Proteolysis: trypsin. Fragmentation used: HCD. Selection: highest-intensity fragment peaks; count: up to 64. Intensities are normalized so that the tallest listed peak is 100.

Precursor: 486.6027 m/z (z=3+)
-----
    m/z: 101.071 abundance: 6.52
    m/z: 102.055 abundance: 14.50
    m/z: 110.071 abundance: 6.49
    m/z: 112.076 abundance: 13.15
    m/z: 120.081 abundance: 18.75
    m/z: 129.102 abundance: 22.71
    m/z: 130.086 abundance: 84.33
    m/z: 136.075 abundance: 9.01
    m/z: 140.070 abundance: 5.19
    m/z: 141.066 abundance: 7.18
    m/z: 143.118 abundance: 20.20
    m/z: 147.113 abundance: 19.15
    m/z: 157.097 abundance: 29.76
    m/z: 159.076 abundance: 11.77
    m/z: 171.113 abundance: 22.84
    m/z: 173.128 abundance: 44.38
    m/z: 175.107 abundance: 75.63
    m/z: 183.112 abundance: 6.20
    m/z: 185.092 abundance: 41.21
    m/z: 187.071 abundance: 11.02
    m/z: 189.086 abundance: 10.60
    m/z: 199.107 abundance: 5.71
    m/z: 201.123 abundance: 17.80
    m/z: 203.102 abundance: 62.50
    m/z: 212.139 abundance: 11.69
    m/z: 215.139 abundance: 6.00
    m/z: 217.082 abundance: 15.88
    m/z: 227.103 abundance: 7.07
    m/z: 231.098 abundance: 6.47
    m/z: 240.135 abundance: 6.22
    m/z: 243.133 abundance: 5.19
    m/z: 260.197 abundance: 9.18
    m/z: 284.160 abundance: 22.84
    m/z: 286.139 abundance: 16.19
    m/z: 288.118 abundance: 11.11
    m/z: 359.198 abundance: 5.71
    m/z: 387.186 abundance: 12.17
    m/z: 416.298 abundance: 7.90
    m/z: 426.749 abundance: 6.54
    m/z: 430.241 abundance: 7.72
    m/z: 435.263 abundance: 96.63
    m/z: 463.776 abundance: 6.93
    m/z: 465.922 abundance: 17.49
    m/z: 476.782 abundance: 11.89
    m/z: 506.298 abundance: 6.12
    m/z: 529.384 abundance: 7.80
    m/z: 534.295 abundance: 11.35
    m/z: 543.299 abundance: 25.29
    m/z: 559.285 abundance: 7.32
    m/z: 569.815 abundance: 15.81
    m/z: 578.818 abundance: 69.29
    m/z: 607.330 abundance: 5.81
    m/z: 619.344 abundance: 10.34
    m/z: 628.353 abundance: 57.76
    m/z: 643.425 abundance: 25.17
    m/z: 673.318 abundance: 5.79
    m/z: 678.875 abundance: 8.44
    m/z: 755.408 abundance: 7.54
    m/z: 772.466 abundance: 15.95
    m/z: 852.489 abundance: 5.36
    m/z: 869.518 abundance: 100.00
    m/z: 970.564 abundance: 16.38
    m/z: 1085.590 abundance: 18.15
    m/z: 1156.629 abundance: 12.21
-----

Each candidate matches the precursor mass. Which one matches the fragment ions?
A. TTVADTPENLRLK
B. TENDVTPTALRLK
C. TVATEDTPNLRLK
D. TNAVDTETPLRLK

It's A: TTVADTPENLRLK. Matched ions (b and y): 16 for A, 6 for B, 9 for C and 5 for D.

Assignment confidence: high
Peak labels:
y(7)	869.518
y(7)(2+)	435.263
y(1)-NH3	130.086
a(2)	175.107
y(10)(2+)	578.818
b(2)	203.102
y(11)(2+)	628.353
internal-TV-CO	173.128
b(2)-H2O	185.092
y(9)(2+)	543.299
y(5)	643.425
internal-VA	171.113
b(3)-H2O	284.160
y(1)-H2O	129.102
internal-VA-CO	143.118
y(1)	147.113
y(9)	1085.590
internal-TV	201.123
y(8)	970.564
internal-VAD	286.139
y(6)	772.466
internal-DT	217.082
y(10)-H2O(2+)	569.815
imm. E	102.055
y(10)	1156.629
internal-TVAD	387.186
y(8)-H2O(2+)	476.782
internal-AD-CO	159.076
y(9)-H2O(2+)	534.295
internal-ADT	288.118
internal-AD	187.071
internal-DT-CO	189.086
y(11)-H2O(2+)	619.344
y(2)	260.197
y(12)(2+)	678.875
y(3)	416.298
y(4)	529.384
internal-PE	227.103
y(7)-NH3(2+)	426.749
internal-TV-H2O	183.112
internal-TP	199.107
y(7)-NH3	852.489